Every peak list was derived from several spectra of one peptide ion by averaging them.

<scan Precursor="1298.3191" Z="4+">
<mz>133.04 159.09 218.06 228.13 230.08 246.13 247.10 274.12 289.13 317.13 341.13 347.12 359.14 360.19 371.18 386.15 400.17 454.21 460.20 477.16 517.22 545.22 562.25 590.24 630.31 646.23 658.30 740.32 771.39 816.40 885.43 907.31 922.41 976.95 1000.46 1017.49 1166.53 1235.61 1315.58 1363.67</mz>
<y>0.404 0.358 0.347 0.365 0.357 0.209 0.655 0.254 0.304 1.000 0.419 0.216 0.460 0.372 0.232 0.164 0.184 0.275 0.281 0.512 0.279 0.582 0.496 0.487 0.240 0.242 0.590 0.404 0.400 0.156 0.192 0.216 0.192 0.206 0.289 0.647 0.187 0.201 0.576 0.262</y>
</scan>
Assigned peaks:
247.10	y2 +NN
360.19	y3 +L
1017.49	y8
1166.53	y19^2+
218.06	b2 +C(cam)G
317.13	b3 +V
477.16	b4 +C(cam)
590.24	b5 +L
976.95	b17^2+
230.08	y2-17
1000.46	y8-17
133.04	a1
289.13	a3
562.25	a5
228.13	int LN
246.13	int C(cam)L-28
274.12	int C(cam)L
341.13	int TC(cam)P-18
347.12	int C(cam)W
359.14	int TC(cam)P
371.18	int C(cam)LP
460.20	int C(cam)WL
545.22	int PTC(cam)W
646.23	int PIC(cam)C(cam)D
658.30	int PTC(cam)WL
740.32	int PPPC(cam)C(cam)K
771.39	int PTC(cam)WLL
159.09	imm W
Candidate: C(cam)GVC(cam)LPSTC(cam)PHEISLLQPIC(cam)C(cam)DTC(cam)PPPC(cam)C(cam)KPDTYVPTC(cam)WLLNN
Confidence: uncertain
Competing matches: none

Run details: Biological source: Homo sapiens. Fragmentation by HCD.